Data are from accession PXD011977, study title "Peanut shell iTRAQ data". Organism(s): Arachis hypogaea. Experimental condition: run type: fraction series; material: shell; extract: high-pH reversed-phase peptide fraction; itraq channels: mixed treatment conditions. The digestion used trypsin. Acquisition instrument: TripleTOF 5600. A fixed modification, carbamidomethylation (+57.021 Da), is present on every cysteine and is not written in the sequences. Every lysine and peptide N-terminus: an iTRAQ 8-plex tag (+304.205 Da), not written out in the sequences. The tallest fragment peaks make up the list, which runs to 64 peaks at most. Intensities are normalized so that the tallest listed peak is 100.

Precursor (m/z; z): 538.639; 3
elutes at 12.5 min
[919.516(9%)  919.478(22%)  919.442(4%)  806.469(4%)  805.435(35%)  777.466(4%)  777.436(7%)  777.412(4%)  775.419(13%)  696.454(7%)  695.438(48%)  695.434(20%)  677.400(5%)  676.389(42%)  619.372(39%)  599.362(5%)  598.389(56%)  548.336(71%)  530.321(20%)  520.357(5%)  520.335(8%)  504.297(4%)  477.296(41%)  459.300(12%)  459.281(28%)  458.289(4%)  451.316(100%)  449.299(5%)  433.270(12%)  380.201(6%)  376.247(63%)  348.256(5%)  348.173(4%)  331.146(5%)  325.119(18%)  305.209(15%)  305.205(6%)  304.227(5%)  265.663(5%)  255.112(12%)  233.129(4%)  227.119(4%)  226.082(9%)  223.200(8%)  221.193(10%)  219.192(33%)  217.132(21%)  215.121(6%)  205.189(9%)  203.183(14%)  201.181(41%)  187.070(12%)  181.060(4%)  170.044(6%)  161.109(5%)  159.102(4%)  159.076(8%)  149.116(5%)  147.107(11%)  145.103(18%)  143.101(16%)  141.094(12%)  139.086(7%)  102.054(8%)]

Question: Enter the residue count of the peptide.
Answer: The peptide is 10 residues long.

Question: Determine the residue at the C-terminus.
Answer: Lysine [K].

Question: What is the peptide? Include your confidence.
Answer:
1) ATAAGENPFK (prob. 99%)

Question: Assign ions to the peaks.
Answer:
102.054,E immonium
159.076,internal GE-CO
187.070,internal GE
348.256,a1+
376.247,b1+
449.299,a2+
451.316,y1+
459.281,b2-H2O+
477.296,b2+
520.335,a3+
530.321,b3-H2O+
548.336,b3+
598.389,y2+
619.372,b4+
676.389,b5+
695.438,y3+
777.436,a6+
805.435,b6+
919.478,b7+